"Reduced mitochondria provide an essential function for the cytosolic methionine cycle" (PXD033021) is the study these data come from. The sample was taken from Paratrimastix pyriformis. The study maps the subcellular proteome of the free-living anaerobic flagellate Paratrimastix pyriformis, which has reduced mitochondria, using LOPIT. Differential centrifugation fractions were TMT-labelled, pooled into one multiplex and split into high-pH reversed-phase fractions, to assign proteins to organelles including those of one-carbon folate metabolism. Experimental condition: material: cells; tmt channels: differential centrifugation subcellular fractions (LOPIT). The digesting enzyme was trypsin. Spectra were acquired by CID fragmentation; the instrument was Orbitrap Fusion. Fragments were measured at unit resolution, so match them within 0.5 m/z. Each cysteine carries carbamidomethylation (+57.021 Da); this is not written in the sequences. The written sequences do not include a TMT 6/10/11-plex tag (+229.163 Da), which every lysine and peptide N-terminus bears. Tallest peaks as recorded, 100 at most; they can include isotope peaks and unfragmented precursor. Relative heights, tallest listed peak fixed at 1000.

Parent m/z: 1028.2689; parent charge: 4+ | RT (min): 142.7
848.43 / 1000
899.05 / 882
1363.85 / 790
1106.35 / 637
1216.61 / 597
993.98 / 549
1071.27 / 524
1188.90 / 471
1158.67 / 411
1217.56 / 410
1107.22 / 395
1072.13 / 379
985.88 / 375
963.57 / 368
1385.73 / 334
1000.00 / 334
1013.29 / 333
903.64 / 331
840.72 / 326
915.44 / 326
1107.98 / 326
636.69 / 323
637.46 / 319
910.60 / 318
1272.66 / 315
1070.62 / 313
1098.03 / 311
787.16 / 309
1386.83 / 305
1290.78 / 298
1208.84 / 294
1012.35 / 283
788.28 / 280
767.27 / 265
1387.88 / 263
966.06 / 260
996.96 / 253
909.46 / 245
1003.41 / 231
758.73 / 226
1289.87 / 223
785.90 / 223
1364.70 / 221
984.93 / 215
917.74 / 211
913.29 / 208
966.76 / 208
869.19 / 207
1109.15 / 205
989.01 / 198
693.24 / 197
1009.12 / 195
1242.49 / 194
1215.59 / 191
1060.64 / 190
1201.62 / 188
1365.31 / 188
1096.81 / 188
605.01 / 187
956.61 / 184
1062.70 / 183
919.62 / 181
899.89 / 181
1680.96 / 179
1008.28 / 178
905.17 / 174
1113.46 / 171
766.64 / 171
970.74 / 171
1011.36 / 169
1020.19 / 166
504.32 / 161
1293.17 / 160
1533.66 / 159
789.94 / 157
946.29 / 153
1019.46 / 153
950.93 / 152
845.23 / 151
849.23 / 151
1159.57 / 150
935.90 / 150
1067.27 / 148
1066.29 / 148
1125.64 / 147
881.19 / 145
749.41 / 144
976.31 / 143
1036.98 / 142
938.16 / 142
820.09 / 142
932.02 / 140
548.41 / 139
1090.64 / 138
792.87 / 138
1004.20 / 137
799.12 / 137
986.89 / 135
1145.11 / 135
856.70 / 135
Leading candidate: AEEDIGAGDQGIM[Oxidation]FGYATNETPELM[Oxidation]PLSHLLATK
Chance of being right: 90%
Not ruled out: none found
PTMs: oxidation on M13 and oxidation on M25
Elemental formula: C174[13C]8H287N41[15N]2O60S2
Precursor mass error: +2.1 ppm
Protein match: S-adenosylmethionine synthase (PAPYR_3833, A0ABQ8UNS9)
Fragment annotation: y_3 = 548.41 | y_9^2 = 605.01 | y_22^3 = 909.46 | b_7 = 915.44 | b_17^2 = 985.88 | y_16^2 = 1020.19 | y_17^2 = 1070.62 | y_18^2 = 1106.35 | y_9 = 1208.84 | b_10 = 1215.59 | y_20^2 = 1216.61 | b_11 = 1272.66 | y_21^2 = 1289.87 | b_12 = 1385.73 | b_12 iso1 = 1386.83